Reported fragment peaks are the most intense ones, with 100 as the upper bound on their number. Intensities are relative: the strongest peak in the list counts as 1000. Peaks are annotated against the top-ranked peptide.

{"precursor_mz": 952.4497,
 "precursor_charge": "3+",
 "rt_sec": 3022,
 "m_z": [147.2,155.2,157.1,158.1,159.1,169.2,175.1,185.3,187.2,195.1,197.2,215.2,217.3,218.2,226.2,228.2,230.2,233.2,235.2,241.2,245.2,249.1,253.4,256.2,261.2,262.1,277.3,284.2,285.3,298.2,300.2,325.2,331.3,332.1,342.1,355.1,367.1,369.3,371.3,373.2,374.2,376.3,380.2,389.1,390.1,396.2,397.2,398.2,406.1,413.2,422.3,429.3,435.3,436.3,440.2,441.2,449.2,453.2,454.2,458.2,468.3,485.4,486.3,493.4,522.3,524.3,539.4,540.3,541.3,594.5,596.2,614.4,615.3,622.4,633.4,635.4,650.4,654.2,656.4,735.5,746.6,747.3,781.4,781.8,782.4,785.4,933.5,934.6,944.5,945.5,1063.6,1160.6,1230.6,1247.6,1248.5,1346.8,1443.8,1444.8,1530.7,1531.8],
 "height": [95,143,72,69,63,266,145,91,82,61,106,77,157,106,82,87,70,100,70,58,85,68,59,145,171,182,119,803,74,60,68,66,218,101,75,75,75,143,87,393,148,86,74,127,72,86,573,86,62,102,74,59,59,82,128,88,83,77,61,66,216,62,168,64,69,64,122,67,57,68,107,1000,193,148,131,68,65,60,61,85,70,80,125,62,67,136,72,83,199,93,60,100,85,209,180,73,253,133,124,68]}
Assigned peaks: 157.1 -> y1-18, 169.2 -> b2-18, 175.1 -> y1, 187.2 -> b2, 245.2 -> y2-17, 262.1 -> y2, 300.2 -> b3-18, 376.3 -> y3, 397.2 -> b4-18, 398.2 -> b4-18 isotope, 522.3 -> y4-17, 539.4 -> y4, 746.6 -> b13-18(2+), 781.4 -> y6, 785.4 -> b7-18, 933.5 -> b8-17, 944.5 -> y7, 945.5 -> y7 isotope, 1063.6 -> b9, 1160.6 -> y9, 1230.6 -> y10-17, 1247.6 -> y10, 1248.5 -> y10 isotope, 1346.8 -> y11, 1443.8 -> y12, 1444.8 -> y12 isotope, 1530.7 -> y13, 1531.8 -> y13 isotope
Peptide: EGMPFQLFLYVSPVSSEYNQYNSR
Probability: 99%
Monoisotopic mass: 2854.3272 Da; Precursor error: +0.0 ppm; Cleavages seen: 13 of 23; Organism: Apis mellifera; Order not shown by the fragments: E1-G2, M3-L9, Y10-V11, S16-E17, N19-Q20

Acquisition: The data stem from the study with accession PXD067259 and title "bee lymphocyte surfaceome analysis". The sample was obtained from Apis mellifera. The sample: material: hemocytes; extract: cell-surface tryptic shaving peptides. The enzyme used for digestion was trypsin. How were the spectra acquired? On Orbitrap Exploris 240, using HCD. MS2 resolution: low (0.5 m/z tolerance).